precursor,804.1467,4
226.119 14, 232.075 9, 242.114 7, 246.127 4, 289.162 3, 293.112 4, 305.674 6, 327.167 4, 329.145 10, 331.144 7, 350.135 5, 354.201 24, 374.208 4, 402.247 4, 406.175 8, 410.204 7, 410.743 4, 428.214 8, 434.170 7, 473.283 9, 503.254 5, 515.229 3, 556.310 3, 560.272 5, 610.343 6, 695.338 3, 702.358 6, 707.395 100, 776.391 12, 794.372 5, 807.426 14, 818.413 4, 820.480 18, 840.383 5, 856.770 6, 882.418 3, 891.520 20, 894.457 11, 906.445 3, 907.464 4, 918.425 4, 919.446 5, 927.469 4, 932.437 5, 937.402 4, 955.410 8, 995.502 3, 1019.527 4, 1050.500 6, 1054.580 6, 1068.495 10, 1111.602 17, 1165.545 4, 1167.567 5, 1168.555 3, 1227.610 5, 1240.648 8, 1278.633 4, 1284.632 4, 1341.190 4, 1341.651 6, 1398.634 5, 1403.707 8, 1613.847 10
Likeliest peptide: TTGC(pam)VLDSGDGVSHTVPIYEGYALPHAINR (prob. 0.75)
Assignments: 707.395 = y6, 354.201 = y6++, 891.520 = y8, 820.480 = y7, 1111.602 = y10, 807.426 = y14++, 894.457 = y25+++, 1613.847 = y14, 329.145 = int GDGV, 473.283 = y4, 232.075 = int GC(pam), 406.175 = a4, 1240.648 = y11, 1403.707 = y12, 242.114 = b3-H2O, 434.170 = b4, 331.144 = int GC(pam)V, 1054.580 = y9, 305.674 = y5++, 610.343 = y5, 702.358 = y12++, 350.135 = int YEG, 560.272 = int PIYEG, 503.254 = int PIYE, 840.383 = b17-H2O++, 410.743 = y7++, 374.208 = int PIY, 1019.527 = y18++, 402.247 = y3, 1284.632 = y24++, 818.413 = y23+++, 927.469 = y26+++, 293.112 = int YE, 289.162 = y2, 515.229 = b5-H2O, 556.310 = y10++

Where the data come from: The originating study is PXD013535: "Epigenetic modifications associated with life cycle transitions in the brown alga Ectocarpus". The material is from Ectocarpus siliculosus. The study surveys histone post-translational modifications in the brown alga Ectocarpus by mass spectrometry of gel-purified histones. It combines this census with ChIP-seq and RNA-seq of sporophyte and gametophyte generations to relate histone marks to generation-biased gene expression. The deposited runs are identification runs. Sample details: strain: Ec32; material: histones from isolated nuclei; extract: acid-extracted histones, SDS-PAGE gel band, protease digest. The digest was prepared with trypsin. Spectra were acquired by HCD fragmentation; the instrument was Q Exactive HF-X.